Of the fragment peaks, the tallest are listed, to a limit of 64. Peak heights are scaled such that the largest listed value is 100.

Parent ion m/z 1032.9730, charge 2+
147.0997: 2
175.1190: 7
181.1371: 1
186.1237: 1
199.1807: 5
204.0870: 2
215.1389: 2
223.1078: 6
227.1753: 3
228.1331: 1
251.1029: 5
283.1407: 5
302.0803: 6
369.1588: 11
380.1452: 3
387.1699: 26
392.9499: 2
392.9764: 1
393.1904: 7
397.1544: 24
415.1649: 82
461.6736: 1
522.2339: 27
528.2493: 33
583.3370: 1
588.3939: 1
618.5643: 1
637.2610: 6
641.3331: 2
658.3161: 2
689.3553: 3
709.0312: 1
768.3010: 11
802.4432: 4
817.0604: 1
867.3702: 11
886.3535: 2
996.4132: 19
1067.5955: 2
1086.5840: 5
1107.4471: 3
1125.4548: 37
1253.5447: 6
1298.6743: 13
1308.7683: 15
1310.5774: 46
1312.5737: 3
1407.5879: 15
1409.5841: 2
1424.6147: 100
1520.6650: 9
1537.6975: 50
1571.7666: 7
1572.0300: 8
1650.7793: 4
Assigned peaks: 1424.61 [y12] | 415.16 [b4] | 1537.70 [y13] | 1310.58 [y11] | 1125.45 [y9] | 528.25 [b5] | 522.23 [y4] | 387.17 [a4] | 397.15 [b4-18] | 996.41 [y8] | 1407.59 [y12-17] | 867.37 [y7] | 768.30 [y6] | 1520.67 [y13-17] | 393.19 [y3] | 175.12 [y1] | 302.08 [b3] | 637.26 [y5] | 1253.54 [y10] | 199.18 [IL-28 internal] | 1650.78 [y14] | 227.18 [IL internal] | 1107.45 [y9-18] | 641.33 [b6] | 215.14 [TI internal] | 228.13 [IN internal] | 186.12 [GK internal]
Assignment: C(pyrocam)GTILINGKEEVMDESMR
Confidence: 0.70
Runners-up: other, 0.30

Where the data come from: The biological source of the sample is Schistosoma mansoni. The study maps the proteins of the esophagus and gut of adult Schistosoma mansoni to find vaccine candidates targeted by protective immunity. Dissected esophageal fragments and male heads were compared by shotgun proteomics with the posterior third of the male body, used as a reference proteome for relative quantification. Sample conditions: material: esophageal fragment; time: adult, 45 days after mouse infection. The digestion used trypsin.